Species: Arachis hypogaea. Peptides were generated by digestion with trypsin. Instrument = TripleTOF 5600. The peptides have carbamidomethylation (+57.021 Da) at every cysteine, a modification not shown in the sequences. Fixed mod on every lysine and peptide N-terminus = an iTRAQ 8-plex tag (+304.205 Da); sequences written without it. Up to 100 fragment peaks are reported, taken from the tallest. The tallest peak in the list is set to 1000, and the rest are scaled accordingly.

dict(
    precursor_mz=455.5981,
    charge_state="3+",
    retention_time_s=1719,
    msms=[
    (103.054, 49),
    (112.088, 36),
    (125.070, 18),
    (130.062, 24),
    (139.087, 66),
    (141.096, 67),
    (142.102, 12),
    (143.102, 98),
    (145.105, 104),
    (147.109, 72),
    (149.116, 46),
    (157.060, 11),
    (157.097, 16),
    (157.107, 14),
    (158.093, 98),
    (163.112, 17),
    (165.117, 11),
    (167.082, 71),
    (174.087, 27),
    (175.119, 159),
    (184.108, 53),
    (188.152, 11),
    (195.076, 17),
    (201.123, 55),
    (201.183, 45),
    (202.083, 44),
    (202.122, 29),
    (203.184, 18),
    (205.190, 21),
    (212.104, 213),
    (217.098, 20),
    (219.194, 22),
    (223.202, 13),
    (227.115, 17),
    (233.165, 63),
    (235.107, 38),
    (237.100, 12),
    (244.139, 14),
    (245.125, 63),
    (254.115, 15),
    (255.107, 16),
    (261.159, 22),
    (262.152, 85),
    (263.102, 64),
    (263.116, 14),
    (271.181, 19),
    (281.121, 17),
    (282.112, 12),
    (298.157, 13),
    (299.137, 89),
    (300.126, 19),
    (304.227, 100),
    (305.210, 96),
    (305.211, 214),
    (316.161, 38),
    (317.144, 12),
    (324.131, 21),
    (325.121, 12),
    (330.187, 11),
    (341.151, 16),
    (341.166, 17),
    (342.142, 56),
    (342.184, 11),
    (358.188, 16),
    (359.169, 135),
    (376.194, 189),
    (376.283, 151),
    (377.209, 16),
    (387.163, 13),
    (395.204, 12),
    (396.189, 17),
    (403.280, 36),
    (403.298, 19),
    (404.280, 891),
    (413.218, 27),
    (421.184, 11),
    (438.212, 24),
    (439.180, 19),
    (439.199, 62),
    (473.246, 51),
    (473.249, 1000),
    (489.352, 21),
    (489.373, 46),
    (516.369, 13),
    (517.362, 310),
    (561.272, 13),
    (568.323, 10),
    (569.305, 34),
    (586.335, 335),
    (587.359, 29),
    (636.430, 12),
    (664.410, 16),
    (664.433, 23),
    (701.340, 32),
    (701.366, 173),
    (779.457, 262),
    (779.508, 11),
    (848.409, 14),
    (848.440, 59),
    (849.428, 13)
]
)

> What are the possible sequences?
#1 VLFDIPNSR 0.99

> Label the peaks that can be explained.
y1 +R = 175.12; y2 +S = 262.15; y3 +N = 376.19; y4 +P = 473.25; y5 +I = 586.34; y6 +D = 701.37; y7 +F = 848.44; b1 +V = 404.28; b2 +L = 517.36; b3 +F = 664.43; b4 +D = 779.46; y1-H2O = 157.11; y1-NH3 = 158.09; y2-H2O = 244.14; y2-NH3 = 245.13; y3-H2O = 358.19; y3-NH3 = 359.17; y5-H2O = 568.32; y5-NH3 = 569.31; y6-H2O 2+ = 342.18; a1 = 376.28; a2 = 489.37; a3 = 636.43; internal-NS-CO = 174.09; internal-PN-CO = 184.11; internal-NS = 202.08; internal-PN = 212.10; internal-LF-CO = 233.17; internal-FD-CO = 235.11; internal-LF = 261.16; internal-FD = 263.10; internal-PNS = 299.14; immonium R-NH3 = 112.09; whole tag = 305.21

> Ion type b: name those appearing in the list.
b1, b2, b3 and b4.